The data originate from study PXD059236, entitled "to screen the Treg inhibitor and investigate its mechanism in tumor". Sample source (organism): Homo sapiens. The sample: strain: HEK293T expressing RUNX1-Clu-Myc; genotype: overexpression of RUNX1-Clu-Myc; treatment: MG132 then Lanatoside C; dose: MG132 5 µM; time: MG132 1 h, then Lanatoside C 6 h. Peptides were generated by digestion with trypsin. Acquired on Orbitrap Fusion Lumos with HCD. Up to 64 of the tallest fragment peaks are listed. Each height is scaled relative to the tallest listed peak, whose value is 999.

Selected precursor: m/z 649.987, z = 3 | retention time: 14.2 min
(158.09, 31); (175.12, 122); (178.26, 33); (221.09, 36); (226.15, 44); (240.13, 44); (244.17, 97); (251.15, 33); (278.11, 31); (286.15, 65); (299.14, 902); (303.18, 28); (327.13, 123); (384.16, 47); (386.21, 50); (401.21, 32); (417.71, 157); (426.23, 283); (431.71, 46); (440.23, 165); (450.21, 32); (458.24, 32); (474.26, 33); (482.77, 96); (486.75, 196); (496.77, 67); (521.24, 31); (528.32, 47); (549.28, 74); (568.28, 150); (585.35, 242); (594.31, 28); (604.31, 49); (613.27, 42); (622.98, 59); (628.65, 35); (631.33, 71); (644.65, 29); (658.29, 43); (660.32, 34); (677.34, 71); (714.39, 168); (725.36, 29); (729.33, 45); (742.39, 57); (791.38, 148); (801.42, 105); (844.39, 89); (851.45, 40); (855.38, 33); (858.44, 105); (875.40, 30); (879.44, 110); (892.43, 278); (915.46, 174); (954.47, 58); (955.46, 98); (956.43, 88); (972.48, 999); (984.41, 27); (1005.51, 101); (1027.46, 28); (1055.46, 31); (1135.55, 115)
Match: KEERQAHLTNQYM[Oxidation]QR (fairly high, 90%)
Formula: C80H130N28O27S
Calculated monoisotopic mass: 1946.9381 Da
Backbone bonds with an ion: 9 of 14
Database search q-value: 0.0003
Organism: Homo sapiens
Residues the ladder does not order: K1-A6
Labelled peaks: 892.43 [y7-CH4SO], 714.39 [a6], 440.23 [b7^2], 791.38 [y6-CH4SO], 175.12 [y1], 879.44 [b7], 1005.51 [y8-CH4SO], 956.43 [y7], 549.28 [y4-CH4SO], 677.34 [y5-CH4SO], 496.77 [b8^2], 286.15 [y2-NH3], 742.39 [b6], 386.21 [y3-CH4SO], 604.31 [b10^2], 431.71 [b7-NH3^2], 240.13 [b2-H2O], 613.27 [y4], 851.45 [a7], 628.65 [p-CH4SO^3], 855.38 [y6], 450.21 [y3], 158.09 [y1-NH3], 725.36 [b6-NH3], 303.18 [y2]